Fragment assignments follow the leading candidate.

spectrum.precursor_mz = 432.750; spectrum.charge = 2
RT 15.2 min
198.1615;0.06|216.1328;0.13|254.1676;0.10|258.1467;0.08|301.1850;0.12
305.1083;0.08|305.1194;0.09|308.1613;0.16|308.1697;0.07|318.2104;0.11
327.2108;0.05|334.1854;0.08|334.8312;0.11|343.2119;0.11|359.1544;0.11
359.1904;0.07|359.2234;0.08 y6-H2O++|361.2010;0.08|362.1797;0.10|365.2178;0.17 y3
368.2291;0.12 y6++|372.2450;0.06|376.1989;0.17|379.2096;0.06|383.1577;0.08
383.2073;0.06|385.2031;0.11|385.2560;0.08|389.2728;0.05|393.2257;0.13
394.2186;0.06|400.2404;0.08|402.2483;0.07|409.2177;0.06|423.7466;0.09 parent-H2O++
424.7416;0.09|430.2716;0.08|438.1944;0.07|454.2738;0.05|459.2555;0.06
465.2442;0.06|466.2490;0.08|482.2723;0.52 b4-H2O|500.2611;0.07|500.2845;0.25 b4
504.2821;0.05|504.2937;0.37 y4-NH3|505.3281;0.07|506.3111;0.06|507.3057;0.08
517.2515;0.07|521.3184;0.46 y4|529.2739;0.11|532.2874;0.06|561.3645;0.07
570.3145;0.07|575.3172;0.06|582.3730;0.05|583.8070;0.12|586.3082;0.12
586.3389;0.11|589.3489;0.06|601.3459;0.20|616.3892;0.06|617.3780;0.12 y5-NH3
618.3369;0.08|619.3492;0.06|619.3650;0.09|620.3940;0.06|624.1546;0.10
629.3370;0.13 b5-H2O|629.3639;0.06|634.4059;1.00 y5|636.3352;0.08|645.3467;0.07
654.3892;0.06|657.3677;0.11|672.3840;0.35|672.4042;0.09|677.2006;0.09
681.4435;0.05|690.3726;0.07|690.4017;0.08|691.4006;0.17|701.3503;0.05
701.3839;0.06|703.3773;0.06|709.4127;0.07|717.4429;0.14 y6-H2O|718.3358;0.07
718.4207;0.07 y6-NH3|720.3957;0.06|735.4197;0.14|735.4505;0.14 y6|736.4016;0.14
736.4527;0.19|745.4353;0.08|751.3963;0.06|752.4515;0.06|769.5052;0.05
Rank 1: ETIRFAK
Assignment confidence: 95%
Other possibilities: none
Explained intensity: 33%
Backbone bonds with an ion: 4 of 6
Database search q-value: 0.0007
Precursor neutral mass: 863.485 Da
Order not shown by the fragments: F5-K7

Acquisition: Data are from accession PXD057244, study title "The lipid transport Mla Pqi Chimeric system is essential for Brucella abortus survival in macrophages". The material is from Brucella abortus. Conditions of this sample: material: cell lysate; extract: Strep-tag affinity pull-down of MpcA (MagStrep XT beads). The digestion used trypsin. Spectra from timsTOF Pro.